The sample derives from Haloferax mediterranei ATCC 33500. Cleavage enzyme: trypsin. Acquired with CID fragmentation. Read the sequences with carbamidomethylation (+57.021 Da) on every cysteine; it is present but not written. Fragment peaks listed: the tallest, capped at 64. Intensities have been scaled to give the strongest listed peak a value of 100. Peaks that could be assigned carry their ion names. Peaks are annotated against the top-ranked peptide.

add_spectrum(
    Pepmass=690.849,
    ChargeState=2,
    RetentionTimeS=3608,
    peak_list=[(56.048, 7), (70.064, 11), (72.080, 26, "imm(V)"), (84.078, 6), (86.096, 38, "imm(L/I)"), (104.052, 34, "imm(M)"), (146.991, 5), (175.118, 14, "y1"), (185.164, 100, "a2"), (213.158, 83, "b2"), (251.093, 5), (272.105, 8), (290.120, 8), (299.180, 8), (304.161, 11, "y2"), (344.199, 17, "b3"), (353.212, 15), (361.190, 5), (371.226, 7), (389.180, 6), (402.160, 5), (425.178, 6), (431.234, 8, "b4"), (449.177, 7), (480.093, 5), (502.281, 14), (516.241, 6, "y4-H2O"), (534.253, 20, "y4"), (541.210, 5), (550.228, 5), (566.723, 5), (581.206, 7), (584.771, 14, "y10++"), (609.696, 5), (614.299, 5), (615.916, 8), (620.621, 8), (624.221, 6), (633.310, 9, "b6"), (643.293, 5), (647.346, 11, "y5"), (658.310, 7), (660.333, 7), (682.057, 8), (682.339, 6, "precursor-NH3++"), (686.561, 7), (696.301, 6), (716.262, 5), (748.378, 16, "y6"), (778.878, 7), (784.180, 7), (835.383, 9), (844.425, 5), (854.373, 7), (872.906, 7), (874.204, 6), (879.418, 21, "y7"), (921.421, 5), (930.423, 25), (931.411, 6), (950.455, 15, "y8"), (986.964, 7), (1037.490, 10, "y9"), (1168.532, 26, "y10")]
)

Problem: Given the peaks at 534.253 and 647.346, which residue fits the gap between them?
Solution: Gap: 113.093 | Match: leucine or isoleucine (L/I) | Residue mass: 113.084

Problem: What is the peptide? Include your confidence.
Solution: VIMSAMTITEER - 0.99

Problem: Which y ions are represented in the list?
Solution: y1, y2, y4, y5, y6, y7, y8, y9 and y10.

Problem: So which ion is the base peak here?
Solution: m/z 185.164: a2, the first 2 residues (VI), charge 1+, minus CO.